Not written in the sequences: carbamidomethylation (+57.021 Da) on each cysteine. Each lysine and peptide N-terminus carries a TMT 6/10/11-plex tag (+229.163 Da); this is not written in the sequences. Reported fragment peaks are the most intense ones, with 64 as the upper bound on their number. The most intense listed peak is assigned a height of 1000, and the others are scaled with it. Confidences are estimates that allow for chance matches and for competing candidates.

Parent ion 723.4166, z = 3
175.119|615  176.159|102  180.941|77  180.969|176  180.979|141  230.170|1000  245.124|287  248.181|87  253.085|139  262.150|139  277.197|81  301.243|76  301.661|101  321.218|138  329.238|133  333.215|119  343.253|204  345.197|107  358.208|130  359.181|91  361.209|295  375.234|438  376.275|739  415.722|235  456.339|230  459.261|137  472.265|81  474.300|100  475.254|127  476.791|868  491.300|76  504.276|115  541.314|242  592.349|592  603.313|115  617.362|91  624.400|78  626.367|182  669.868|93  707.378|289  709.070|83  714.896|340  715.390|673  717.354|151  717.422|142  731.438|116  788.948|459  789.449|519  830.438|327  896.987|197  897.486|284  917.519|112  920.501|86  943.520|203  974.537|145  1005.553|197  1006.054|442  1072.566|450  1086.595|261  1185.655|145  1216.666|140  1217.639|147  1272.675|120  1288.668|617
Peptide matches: {"VVGRPVDELGPIDTDK": "99%"}
Mods: only the fixed ones
Chemical formula: C90[13C]8H164N22[15N]2O30
Mass error: +1.2 ppm
Matched intensity: 44%
Backbone bonds with an ion: 10 of 15
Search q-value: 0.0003
From protein: ATP synthase subunit beta (atpD, A0A6P1ZNR4)
Location: 97-112
Protein's organism: Oceanidesulfovibrio marinus
Cleavage: one end was not made by the enzyme
Matched peaks:
cleaved tag 230.170
a1 301.243
b4++ 321.218
b1 329.238
y1 376.275
y6++ 459.261
b7++ 476.791
y2 491.300
b8++ 541.314
y3 592.349
b10-H2O++ 617.362
b4-NH3 624.400
b10++ 626.367
y4 707.378
precursor-H2O+++ 717.422
b12++ 731.438
b13++ 788.948
b13++ iso1 789.449
b15++ 896.987
b15++ iso1 897.486
y6 917.519
y15++ 920.501
y7 974.537
y9 1216.666

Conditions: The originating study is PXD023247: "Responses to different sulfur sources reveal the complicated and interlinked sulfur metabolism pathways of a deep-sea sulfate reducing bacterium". The sample analysed here came from Oceanidesulfovibrio marinus. The proteins underwent trypsin digestion. Instrument: Q Exactive Plus; fragmentation: HCD.